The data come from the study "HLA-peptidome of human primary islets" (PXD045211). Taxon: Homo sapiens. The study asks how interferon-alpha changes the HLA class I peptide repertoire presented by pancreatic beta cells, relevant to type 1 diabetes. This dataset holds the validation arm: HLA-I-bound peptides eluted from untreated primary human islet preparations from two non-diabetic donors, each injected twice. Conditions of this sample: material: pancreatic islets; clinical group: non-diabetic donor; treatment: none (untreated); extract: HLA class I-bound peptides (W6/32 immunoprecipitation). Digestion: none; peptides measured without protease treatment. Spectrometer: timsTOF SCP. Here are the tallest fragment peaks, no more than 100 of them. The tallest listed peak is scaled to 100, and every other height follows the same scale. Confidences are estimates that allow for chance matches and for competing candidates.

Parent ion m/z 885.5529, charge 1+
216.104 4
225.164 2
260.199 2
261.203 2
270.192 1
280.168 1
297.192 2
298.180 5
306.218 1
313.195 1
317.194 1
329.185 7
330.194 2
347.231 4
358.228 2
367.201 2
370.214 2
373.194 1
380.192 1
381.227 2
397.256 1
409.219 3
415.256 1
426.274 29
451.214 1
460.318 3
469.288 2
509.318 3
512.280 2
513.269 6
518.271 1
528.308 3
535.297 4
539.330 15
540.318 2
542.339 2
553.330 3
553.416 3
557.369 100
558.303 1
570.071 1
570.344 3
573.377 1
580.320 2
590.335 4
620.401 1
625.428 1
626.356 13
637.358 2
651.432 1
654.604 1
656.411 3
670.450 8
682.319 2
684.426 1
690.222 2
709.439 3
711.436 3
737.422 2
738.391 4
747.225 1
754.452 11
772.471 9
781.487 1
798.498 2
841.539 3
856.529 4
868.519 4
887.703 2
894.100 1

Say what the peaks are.
- b2+, 216.104
- y2+, 260.199
- PLS-H2O internal, 280.168
- PLS internal, 298.180
- b3+, 329.185
- b3+ iso1, 330.194
- y3+, 347.231
- PLSK internal, 426.274
- y4+, 460.318
- b5+, 539.330
- y5+, 557.369
- b6+, 626.356
- y6+, 670.450
- b7-NH3+, 737.422
- b7+, 754.452
- y7-NH3+, 781.487
- precursor-NH3+, 868.519

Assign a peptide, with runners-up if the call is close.
SQIPLSKI [99%]

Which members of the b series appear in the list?
b2, b3, b5, b6 and b7.

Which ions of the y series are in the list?
y2, y3, y4, y5 and y6.

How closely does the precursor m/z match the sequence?
Taking 885.5404 as the calculated m/z, the error equals +14.1 ppm.

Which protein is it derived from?
X-ray repair cross-complementing protein 5 (XRCC5, P13010), residues 526 to 533.